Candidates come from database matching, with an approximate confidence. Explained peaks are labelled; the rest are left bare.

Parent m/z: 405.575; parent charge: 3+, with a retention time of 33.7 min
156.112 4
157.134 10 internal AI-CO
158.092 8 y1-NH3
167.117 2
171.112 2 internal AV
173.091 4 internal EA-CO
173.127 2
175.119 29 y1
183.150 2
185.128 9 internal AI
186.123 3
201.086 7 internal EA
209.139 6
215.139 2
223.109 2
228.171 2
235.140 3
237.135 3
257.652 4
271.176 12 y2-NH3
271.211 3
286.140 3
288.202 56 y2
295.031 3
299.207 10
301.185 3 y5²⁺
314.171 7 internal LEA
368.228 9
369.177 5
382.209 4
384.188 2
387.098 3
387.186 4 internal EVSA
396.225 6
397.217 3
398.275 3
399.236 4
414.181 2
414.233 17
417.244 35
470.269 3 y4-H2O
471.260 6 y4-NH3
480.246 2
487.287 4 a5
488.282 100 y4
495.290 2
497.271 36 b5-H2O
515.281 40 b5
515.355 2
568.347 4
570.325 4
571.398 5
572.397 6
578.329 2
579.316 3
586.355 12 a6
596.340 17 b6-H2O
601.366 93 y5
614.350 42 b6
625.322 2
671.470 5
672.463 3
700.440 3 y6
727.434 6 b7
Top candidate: KEVSAVLEAIR (confidence 0.65); or KEVSAVLAEIR (confidence 0.30)
Two adjacent residues could be the other way round.

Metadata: Organism(s): Nicotiana benthamiana. The proteins underwent trypsin digestion. Instrument used: Q Exactive. Fragmentation used: HCD.